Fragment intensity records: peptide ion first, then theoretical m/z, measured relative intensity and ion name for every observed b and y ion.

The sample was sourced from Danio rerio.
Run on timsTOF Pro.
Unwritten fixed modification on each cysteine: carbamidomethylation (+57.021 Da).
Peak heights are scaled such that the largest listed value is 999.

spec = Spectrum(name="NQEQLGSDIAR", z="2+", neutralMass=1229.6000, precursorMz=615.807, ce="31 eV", ions=[
    (243.109, 271, "b2"),
    (246.156, 219, "y2"),
    (359.240, 473, "y3"),
    (372.151, 260, "b3"),
    (474.267, 329, "y4"),
    (500.210, 323, "b4"),
    (561.299, 450, "y5"),
    (613.294, 329, "b5"),
    (618.321, 999, "y6"),
    (670.315, 64, "b6"),
    (731.405, 664, "y7"),
    (757.348, 52, "b7"),
    (859.463, 600, "y8"),
    (872.374, 52, "b8"),
    (985.458, 52, "b9"),
    (988.506, 473, "y9"),
    (1116.564, 121, "y10")
])

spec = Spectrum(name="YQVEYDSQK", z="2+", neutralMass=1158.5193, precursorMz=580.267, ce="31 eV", ions=[
    (292.129, 893, "b2"),
    (362.203, 999, "y3"),
    (391.198, 136, "b3"),
    (477.230, 726, "y4"),
    (520.240, 651, "b4"),
    (640.294, 696, "y5"),
    (683.304, 242, "b5"),
    (769.336, 741, "y6"),
    (868.405, 969, "y7"),
    (996.463, 333, "y8"),
    (1013.421, 379, "b8")
])

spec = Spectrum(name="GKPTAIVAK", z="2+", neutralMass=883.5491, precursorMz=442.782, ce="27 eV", ions=[
    (218.150, 75, "y2"),
    (283.176, 33, "b3"),
    (317.218, 157, "y3"),
    (384.224, 180, "b4"),
    (430.302, 357, "y4"),
    (455.261, 134, "b5"),
    (501.340, 220, "y5"),
    (568.345, 128, "b6"),
    (602.387, 406, "y6"),
    (667.414, 108, "b7"),
    (699.440, 999, "y7"),
    (738.451, 193, "b8"),
    (827.535, 151, "y8")
])

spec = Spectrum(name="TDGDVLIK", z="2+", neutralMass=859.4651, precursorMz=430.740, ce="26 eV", ions=[
    (260.197, 584, "y2"),
    (373.281, 968, "y3"),
    (472.349, 138, "y4"),
    (488.199, 722, "b5"),
    (587.376, 461, "y5"),
    (644.398, 184, "y6"),
    (714.367, 999, "b7"),
    (759.425, 400, "y7")
])

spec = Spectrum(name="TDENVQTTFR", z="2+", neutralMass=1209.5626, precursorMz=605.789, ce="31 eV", ions=[
    (423.235, 425, "y3"),
    (460.167, 213, "b4"),
    (524.283, 595, "y4"),
    (559.236, 191, "b5"),
    (652.341, 999, "y5"),
    (751.410, 999, "y6"),
    (865.453, 255, "y7"),
    (994.495, 255, "y8"),
    (1109.522, 744, "y9")
])

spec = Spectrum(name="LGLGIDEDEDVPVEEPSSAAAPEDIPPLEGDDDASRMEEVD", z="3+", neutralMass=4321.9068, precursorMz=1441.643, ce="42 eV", ions=[
    (622.239, 394, "y5"),
    (778.340, 280, "y6"),
    (813.399, 184, "b8"),
    (887.875, 736, "y16(2+)"),
    (1114.979, 96, "y20(2+)"),
    (1150.497, 999, "y21(2+)"),
    (1156.537, 202, "b11"),
    (1166.463, 79, "y10"),
    (1357.093, 254, "y26(2+)"),
    (1481.701, 193, "b14"),
    (1486.135, 359, "y28(2+)"),
    (1584.196, 394, "y30(2+)")
])

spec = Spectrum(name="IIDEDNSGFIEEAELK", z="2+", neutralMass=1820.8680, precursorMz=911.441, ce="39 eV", ions=[
    (227.175, 518, "b2"),
    (260.197, 301, "y2"),
    (342.202, 666, "b3"),
    (389.239, 310, "y3"),
    (460.277, 615, "y4"),
    (471.245, 467, "b4"),
    (586.272, 384, "b5"),
    (589.319, 684, "y5"),
    (700.315, 375, "b6"),
    (718.362, 860, "y6"),
    (787.347, 504, "b7"),
    (831.446, 999, "y7"),
    (844.368, 213, "b8"),
    (978.514, 324, "y8"),
    (991.437, 60, "b9"),
    (1035.536, 490, "y9"),
    (1104.521, 102, "b10"),
    (1122.568, 254, "y10"),
    (1233.563, 166, "b11"),
    (1236.611, 254, "y11"),
    (1351.638, 217, "y12"),
    (1362.606, 120, "b12"),
    (1433.643, 92, "b13"),
    (1480.680, 125, "y13"),
    (1595.707, 69, "y14")
])

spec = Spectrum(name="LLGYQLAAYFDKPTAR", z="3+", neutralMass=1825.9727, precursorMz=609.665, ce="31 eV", ions=[
    (227.175, 254, "b2"),
    (284.197, 448, "b3"),
    (344.193, 436, "y6(2+)"),
    (347.204, 248, "y3"),
    (417.727, 381, "y7(2+)"),
    (444.257, 999, "y4"),
    (447.260, 157, "b4"),
    (499.259, 297, "y8(2+)"),
    (534.777, 412, "y9(2+)"),
    (570.296, 315, "y10(2+)"),
    (572.352, 781, "y5"),
    (575.319, 54, "b5"),
    (626.838, 339, "y11(2+)"),
    (687.378, 593, "y6"),
    (688.403, 61, "b6"),
    (690.867, 260, "y12(2+)"),
    (692.369, 339, "b12(2+)"),
    (759.440, 327, "b7"),
    (772.399, 515, "y13(2+)"),
    (800.910, 170, "y14(2+)"),
    (830.477, 206, "b8"),
    (834.447, 218, "y7"),
    (857.452, 61, "y15(2+)"),
    (997.510, 254, "y8"),
    (1068.547, 242, "y9"),
    (1139.584, 188, "y10"),
    (1140.609, 230, "b10"),
    (1380.727, 218, "y12")
])

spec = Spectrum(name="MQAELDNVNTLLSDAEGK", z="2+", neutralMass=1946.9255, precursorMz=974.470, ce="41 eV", ions=[
    (204.134, 206, "y2"),
    (260.106, 73, "b2"),
    (331.143, 606, "b3"),
    (333.177, 240, "y3"),
    (404.214, 266, "y4"),
    (460.186, 373, "b4"),
    (519.241, 386, "y5"),
    (573.270, 173, "b5"),
    (606.273, 999, "y6"),
    (688.297, 366, "b6"),
    (719.357, 639, "y7"),
    (802.340, 226, "b7"),
    (832.441, 186, "y8"),
    (901.408, 266, "b8"),
    (933.489, 213, "y9"),
    (1015.451, 60, "b9"),
    (1047.532, 266, "y10"),
    (1116.499, 73, "b10"),
    (1146.600, 360, "y11"),
    (1229.583, 240, "b11"),
    (1260.643, 60, "y12"),
    (1342.667, 266, "b12"),
    (1375.670, 253, "y13"),
    (1488.754, 127, "y14")
])

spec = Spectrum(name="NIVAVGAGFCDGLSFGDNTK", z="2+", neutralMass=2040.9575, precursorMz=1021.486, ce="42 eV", ions=[
    (228.134, 227, "b2"),
    (327.203, 165, "b3"),
    (398.240, 999, "b4"),
    (477.230, 272, "y4"),
    (497.308, 272, "b5"),
    (534.252, 74, "y5"),
    (554.330, 312, "b6"),
    (625.367, 182, "b7"),
    (681.320, 272, "y6"),
    (682.388, 62, "b8"),
    (768.352, 443, "y7"),
    (829.457, 51, "b9"),
    (938.458, 176, "y9"),
    (989.487, 261, "b10"),
    (1161.536, 238, "b12"),
    (1213.515, 68, "y11"),
    (1274.620, 131, "b13"),
    (1361.652, 238, "b14"),
    (1417.605, 114, "y13"),
    (1488.642, 68, "y14"),
    (1545.664, 199, "y15")
])

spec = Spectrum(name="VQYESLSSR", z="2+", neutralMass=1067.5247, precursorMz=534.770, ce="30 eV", ions=[
    (391.198, 696, "b3"),
    (462.267, 333, "y4"),
    (549.299, 651, "y5"),
    (678.342, 741, "y6"),
    (841.405, 999, "y7"),
    (969.464, 515, "y8")
])

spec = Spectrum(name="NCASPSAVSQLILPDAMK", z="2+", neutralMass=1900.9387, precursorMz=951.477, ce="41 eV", ions=[
    (275.081, 216, "b2"),
    (346.118, 101, "b3"),
    (349.190, 74, "y3"),
    (433.150, 648, "b4"),
    (464.217, 391, "y4"),
    (530.203, 223, "b5"),
    (561.270, 999, "y5"),
    (617.235, 297, "b6"),
    (674.354, 999, "y6"),
    (688.272, 209, "b7"),
    (787.340, 169, "b8"),
    (787.438, 277, "y7"),
    (874.372, 223, "b9"),
    (900.522, 162, "y8"),
    (1002.431, 398, "b10"),
    (1028.581, 61, "y9"),
    (1115.515, 149, "b11"),
    (1115.613, 182, "y10"),
    (1214.681, 67, "y11"),
    (1228.599, 135, "b12"),
    (1285.718, 398, "y12"),
    (1341.683, 169, "b13"),
    (1469.803, 74, "y14"),
    (1556.835, 67, "y15")
])

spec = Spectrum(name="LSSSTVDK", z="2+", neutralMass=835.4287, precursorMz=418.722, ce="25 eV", ions=[
    (262.140, 148, "y2"),
    (361.208, 208, "y3"),
    (375.187, 174, "b4"),
    (462.256, 402, "y4"),
    (549.288, 999, "y5"),
    (575.304, 134, "b6"),
    (636.320, 563, "y6"),
    (723.352, 771, "y7")
])